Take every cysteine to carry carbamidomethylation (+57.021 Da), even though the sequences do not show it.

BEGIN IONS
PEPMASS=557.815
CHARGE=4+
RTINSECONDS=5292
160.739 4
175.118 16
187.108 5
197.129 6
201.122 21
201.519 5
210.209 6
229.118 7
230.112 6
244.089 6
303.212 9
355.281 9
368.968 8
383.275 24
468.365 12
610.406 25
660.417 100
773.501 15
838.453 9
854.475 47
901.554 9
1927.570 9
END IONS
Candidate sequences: {"RLIINEDLDSGTQIPFIKR": "90%"}
Modifications: none
Calculated monoisotopic mass: 2227.2325 Da
Intensity explained: 80%
From protein: Cotranscriptional regulator ARB2A (ARB2A, Q8WUF8)
Taxon: Homo sapiens
Order not fixed by the main ion series: R1-I3, I4-N5, E6-D7, L8-T12, P15-I17
Ions assigned: y1 (175.118) | internal DL-CO (201.122) | internal DL (229.118) | internal TQ (230.112) | y2 (303.212) | a3 (355.281) | b3 (383.275) | b5 (610.406) | y5 (660.417) | y6 (773.501) | b7 (854.475) | y7 (901.554)

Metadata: The sample originates from Homo sapiens. Recorded for this sample: material: cultured cells; fraction: HILIC fraction 11. The enzyme used for digestion was trypsin. MS2 fragmentation method: HCD.